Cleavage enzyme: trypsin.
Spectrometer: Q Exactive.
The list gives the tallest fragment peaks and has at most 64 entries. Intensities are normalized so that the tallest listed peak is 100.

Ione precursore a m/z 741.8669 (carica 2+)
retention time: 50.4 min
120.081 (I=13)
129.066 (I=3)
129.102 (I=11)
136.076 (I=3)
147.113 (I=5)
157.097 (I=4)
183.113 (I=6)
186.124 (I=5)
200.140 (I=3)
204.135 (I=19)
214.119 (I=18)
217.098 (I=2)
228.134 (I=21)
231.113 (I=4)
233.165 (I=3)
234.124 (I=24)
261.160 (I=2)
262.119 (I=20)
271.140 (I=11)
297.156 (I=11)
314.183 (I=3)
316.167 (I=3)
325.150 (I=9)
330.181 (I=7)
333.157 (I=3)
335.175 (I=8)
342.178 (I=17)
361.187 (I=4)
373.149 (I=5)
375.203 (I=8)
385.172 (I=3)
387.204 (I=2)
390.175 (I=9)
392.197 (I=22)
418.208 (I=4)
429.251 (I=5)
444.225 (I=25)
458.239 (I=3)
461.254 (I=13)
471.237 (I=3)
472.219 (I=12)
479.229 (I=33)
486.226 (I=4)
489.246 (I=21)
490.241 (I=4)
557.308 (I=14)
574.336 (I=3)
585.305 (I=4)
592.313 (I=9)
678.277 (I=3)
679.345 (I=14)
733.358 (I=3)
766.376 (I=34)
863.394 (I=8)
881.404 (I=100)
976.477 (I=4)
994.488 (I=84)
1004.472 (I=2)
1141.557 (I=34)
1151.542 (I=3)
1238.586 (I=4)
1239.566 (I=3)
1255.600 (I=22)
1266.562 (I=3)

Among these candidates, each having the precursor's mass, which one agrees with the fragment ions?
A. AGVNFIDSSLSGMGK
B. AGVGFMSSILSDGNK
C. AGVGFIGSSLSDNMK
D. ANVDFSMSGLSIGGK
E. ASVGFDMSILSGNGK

A. Ion types: b and y; matched: 16 for A, 5 for B, 7 for C, 5 for D and 3 for E.

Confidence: 0.99
Identified fragments: {"120.081": "F immonium", "129.066": "b2", "129.102": "y1-H2O", "147.113": "y1", "157.097": "int. GV", "186.124": "y2-H2O", "200.140": "a3", "204.135": "y2", "214.119": "int. VN", "228.134": "b3", "233.165": "int. FI-CO", "234.124": "int. NF-CO", "261.160": "int. FI", "262.119": "int. NF", "271.140": "int. GVN", "314.183": "a4", "325.150": "b4-NH3", "335.175": "y3", "342.178": "b4", "361.187": "int. VNF", "375.203": "int. NFI", "392.197": "y4", "418.208": "int. GVNF", "461.254": "a5", "471.237": "b5-H2O", "472.219": "b5-NH3", "479.229": "y5", "489.246": "b5", "490.241": "b5 M+1", "585.305": "b6-NH3", "592.313": "y6", "679.345": "y7", "733.358": "prec-NH3^2", "766.376": "y8", "863.394": "y9-H2O", "881.404": "y9", "976.477": "y10-H2O", "994.488": "y10", "1141.557": "y11", "1255.600": "y12"}